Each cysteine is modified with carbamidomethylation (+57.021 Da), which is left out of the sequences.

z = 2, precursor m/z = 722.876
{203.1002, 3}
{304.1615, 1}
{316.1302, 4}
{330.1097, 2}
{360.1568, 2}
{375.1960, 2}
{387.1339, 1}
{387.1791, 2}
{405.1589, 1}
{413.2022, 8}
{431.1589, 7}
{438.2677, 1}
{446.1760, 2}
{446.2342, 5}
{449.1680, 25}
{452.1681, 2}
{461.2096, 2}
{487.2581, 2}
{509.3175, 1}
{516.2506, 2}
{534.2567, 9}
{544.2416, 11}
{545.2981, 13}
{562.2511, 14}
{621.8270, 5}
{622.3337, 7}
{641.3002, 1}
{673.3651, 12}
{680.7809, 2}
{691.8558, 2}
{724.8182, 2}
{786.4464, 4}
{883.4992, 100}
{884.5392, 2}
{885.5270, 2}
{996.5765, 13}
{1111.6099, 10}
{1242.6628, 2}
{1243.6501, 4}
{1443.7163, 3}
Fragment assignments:
304.1615 y2 +ER
375.1960 y3 +A
446.2342 y4 +A
545.2981 y5 +V
673.3651 y6 +Q
786.4464 y7 +I
883.4992 y8 +P
996.5765 y9 +L
1111.6099 y10 +D
1242.6628 y11 +M
621.8270 y11++
203.1002 b2 +TT
449.1680 b4 +MD
562.2511 b5 +L
316.1302 b3-H2O
431.1589 b4-H2O
544.2416 b5-H2O
641.3002 b6-H2O
534.2567 a5
360.1568 internal-MDL
438.2677 internal-PIQV
622.3337 y11++ 13C
Possible sequences:
* TTMDLPIQVAAER 0.99
Molecular formula: C61H105N17O21S
Theoretical neutral mass: 1443.7392 Da
Share of listed intensity explained: 86%
Bond coverage: 10 of 12
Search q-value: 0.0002
Source protein: Multimodular transpeptidase-transglycosylase PbpX (pbpX, A0A0H3C6C5)
Protein's organism: Caulobacter vibrioides
Measured neutral mass: 1443.737 Da
Stretches of unproven order: E12-R13

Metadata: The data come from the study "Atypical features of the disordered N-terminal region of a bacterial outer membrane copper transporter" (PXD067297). The origin of the sample is Caulobacter vibrioides NA1000. Conditions of this sample: strain: NA1000; medium: PYE. The digest was prepared with trypsin. Acquisition instrument: timsTOF Pro.